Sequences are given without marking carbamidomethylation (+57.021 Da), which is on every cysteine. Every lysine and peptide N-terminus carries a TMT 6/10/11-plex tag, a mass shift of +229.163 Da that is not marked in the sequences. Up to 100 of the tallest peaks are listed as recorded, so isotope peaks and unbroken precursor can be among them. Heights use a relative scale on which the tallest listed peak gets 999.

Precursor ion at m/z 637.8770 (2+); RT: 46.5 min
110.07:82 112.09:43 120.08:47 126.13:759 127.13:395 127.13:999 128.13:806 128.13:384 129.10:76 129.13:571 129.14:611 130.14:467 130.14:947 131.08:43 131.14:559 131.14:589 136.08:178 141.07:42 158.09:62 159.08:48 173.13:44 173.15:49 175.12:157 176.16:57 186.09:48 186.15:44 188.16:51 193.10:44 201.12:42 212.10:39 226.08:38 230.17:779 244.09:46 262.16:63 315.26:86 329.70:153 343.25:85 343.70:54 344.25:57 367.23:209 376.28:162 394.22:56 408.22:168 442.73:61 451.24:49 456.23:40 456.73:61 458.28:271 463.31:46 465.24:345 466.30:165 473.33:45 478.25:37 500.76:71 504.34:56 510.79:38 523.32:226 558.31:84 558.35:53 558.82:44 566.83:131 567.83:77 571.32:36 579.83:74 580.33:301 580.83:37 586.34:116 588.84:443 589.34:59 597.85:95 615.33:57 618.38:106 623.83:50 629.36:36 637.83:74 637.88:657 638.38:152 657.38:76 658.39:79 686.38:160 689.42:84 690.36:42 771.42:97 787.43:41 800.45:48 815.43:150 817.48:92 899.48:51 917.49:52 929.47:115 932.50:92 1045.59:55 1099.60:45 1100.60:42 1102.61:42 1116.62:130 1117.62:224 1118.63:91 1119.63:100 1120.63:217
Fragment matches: 376.28 y1 +K, 504.34 y2 +Q, 618.38 y3 +N, 689.42 y4 +A, 817.48 y5 +Q, 932.50 y6 +D, 343.25 b1 +L, 458.28 b2 +D, 586.34 b3 +Q, 657.38 b4 +A, 771.42 b5 +N, 899.48 b6 +Q, 800.45 y5-NH3, 315.26 a1, 558.35 a3, 629.36 precursor-NH3^2, 637.88 precursor^2, 230.17 tag ion, 126.13 reporter, 127.13 reporter, 127.13 reporter, 128.13 reporter, 128.13 reporter, 129.13 reporter, 129.14 reporter, 130.14 reporter, 130.14 reporter, 131.14 reporter, 131.14 reporter, 638.38 precursor^2 M+1
Leading candidate: LDQANQK, confident, 99%
Chemical formula: C49[13C]8H97N13[15N]2O17
Cleavages seen: 6 of 6
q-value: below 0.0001
Species: Drosophila melanogaster

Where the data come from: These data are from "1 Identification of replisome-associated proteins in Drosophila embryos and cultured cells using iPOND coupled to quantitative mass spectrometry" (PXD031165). Organism(s): Drosophila melanogaster. iPOND (isolation of proteins on nascent DNA) coupled to TMT quantitative proteomics was used to identify replication fork-associated proteins in post-MZT Drosophila embryos and cultured S2 cells. EdU pulse-labelled samples were compared with thymidine chase controls across biological replicates multiplexed in one TMT experiment per system. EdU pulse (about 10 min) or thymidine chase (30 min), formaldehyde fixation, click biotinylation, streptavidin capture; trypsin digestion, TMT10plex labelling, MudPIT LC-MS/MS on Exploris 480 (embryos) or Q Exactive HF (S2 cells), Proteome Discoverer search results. Sample conditions: extract: iPOND streptavidin pull-down of EdU-labelled nascent chromatin; multiplexed conditions: EdU pulse and thymidine chase replicates. The peptides come from proteins digested with trypsin. For these spectra the fragmentation method was HCD.